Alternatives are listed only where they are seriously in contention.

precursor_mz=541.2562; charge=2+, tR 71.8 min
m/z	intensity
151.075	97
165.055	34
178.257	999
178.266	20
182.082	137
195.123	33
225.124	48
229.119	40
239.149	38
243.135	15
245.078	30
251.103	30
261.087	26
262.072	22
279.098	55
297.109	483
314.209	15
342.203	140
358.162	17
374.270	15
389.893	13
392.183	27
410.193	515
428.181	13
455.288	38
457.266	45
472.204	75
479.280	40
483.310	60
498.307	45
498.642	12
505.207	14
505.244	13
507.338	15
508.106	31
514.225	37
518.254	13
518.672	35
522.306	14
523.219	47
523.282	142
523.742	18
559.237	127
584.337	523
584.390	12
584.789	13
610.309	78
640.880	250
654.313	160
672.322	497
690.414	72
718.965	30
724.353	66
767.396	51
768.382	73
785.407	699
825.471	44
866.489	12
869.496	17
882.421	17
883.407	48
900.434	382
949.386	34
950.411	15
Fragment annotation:
ion	m/z
y1	182.082
y2	297.109
y3	410.193
y4	523.282
y5	610.309
y6	724.353
b2	245.078
b3	358.162
b4	472.204
b5	559.237
b6	672.322
b7	785.407
b8	900.434
y2-H2O	279.098
y3-H2O	392.183
b6-H2O	654.313
b7-H2O	767.396
b7-NH3	768.382
b8-H2O	882.421
b8-NH3	883.407
int(EI-H2O)	225.124
int(ID)	229.119
int(EI)	243.135
int(SII)	314.209
int(IID)	342.203
Match: DEINSIIDY
Confidence: 99%
Modified residues: none; Chemical formula: C47H72N10O19; Monoisotopic mass: 1080.4975 Da; Precursor error: +0.3 ppm; Share of listed intensity explained: 58%; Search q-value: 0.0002; From protein: Laminin subunit alpha-2 (LAMA2, P24043); Residues: 1847-1855; Taxon: Homo sapiens; Observed mass: 1080.498 Da

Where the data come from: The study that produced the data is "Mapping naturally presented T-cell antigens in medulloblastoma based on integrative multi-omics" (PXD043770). Material from Homo sapiens was analysed. Recorded for this sample: material: brain tumor tissue; clinical group: medulloblastoma; extract: HLA class I immunoprecipitation (W6/32). Take into account that no protease digestion was applied to these peptides. MS2 spectra: CID, acquired on Orbitrap Fusion Lumos.